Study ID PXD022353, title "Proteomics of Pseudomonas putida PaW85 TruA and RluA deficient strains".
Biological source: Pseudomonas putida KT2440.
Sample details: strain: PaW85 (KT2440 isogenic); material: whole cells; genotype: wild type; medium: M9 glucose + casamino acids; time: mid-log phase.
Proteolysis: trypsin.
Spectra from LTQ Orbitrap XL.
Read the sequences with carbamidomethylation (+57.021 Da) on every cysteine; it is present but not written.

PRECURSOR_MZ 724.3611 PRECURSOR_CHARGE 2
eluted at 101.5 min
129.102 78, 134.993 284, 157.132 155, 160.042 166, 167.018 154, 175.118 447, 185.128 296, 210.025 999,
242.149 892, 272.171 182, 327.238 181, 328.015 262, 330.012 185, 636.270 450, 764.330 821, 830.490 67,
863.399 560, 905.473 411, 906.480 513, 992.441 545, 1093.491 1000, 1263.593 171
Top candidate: LAGLTEVQATCER
How sure: almost certain
Formula: C59H102N18O22S
Monoisotopic mass: 1446.7137 Da
Intensity explained: 61%
Backbone bonds with an ion: 8 of 12
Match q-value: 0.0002
Source protein: Bestrophin (PP_4598, Q88E68)
Position in protein: 184-196
Protein's organism: Pseudomonas putida
Neutral mass: 1446.708 Da
Identified fragments:
- a(2), 157.132
- y(1), 175.118
- b(2), 185.128
- b(3), 242.149
- y(5), 636.270
- y(6), 764.330
- y(7), 863.399
- y(8), 992.441
- y(9), 1093.491
- y(11), 1263.593